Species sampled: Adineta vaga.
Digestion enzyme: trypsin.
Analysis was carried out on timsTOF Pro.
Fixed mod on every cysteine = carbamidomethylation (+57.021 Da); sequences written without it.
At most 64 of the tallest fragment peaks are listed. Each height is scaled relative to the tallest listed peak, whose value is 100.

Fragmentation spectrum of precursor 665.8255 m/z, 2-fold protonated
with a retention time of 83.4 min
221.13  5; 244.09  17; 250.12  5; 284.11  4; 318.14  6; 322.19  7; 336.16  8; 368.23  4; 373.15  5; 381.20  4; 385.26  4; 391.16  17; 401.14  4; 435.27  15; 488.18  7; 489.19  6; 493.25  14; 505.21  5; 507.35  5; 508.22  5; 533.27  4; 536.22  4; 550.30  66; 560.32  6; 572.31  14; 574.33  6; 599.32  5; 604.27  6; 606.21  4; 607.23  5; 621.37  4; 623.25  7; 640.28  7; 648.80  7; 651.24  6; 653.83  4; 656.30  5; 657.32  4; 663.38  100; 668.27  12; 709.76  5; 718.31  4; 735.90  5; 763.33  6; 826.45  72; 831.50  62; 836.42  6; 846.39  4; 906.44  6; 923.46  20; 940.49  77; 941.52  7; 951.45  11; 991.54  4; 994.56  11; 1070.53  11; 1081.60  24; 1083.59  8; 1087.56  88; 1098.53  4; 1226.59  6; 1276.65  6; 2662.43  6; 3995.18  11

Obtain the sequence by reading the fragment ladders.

A neutral mass of 1329.636 Da follows from the precursor at m/z 665.8255 with charge 2+.

Take water plus a proton (19.018) as the start and read the y series from the C-terminus:
y2 322.19: +303.17 = tentatively F + R, order unknown
y3 435.27: +113.08 = L/I
y4 550.30: +115.03 = D
y5 663.38: +113.08 = L/I
y6 826.45: +163.07 = Y
y7 940.49: +114.04 = N
y8 1087.56: +147.07 = F
Between the last y ion and the whole peptide (MH+): 243.08 = tentatively D + Q, or E + N, or G + W, order unknown

The b series is read from the N-terminus and starts from a proton (1.007):
b2 244.09: +243.08 = tentatively D + Q, or E + N, or G + W, order unknown
b3 391.16: +147.07 = F
b4 505.21: +114.05 = N
b5 668.27: +163.06 = Y

Together the steps give [243.08]FNYLDL[303.17], with each open stretch written as its mass. L = Leu or Ile.

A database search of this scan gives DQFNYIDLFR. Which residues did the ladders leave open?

Gap 243.08 -> DQ (243.086)
Gap 303.17 -> FR (303.170)
Peptide mass: 1329.635 Da (calculated).

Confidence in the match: secure, 99%
Assigned peaks: 322.19 -> y2 | 435.27 -> y3 | 550.30 -> y4 | 663.38 -> y5 | 826.45 -> y6 | 940.49 -> y7 | 1087.56 -> y8 | 244.09 -> b2 | 391.16 -> b3 | 505.21 -> b4 | 668.27 -> b5 | 533.27 -> y4-NH3 | 923.46 -> y7-NH3 | 1070.53 -> y8-NH3 | 373.15 -> b3-H2O | 488.18 -> b4-NH3 | 651.24 -> b5-NH3